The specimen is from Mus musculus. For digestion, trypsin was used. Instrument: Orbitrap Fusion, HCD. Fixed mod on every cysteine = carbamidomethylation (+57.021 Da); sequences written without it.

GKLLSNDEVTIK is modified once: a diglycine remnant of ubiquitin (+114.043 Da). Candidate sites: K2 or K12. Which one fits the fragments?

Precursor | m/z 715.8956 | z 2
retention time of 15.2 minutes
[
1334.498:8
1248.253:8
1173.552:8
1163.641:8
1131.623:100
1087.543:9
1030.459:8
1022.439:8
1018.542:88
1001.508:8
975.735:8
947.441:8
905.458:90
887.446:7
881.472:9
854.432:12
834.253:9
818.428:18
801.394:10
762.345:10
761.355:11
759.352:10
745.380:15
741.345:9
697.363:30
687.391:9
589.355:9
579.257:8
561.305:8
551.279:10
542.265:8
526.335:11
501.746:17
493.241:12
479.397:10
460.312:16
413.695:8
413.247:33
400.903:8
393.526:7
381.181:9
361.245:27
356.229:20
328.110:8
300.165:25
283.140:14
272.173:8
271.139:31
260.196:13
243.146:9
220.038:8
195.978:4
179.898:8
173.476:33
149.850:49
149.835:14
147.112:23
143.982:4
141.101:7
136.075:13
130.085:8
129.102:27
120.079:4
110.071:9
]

Placement on K2 fits y8 at 905.458, y9 at 1018.542 and y10 at 1131.623; placement on K12 does not. GK(gg)LLSNDEVTIK, modified at K2.

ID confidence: very high
Assignments: 129.102: y1-H2O; 130.085: y1-NH3; 147.112: y1; 260.196: y2; 272.173: a2; 283.140: b2-NH3; 300.165: b2; 356.229: int(K(gg)L); 361.245: y3; 413.247: b3; 460.312: y4; 526.335: b4; 589.355: y5; 687.391: y11^2; 801.394: y7-NH3; 818.428: y7; 887.446: y8-H2O; 905.458: y8; 1001.508: y9-NH3; 1018.542: y9; 1131.623: y10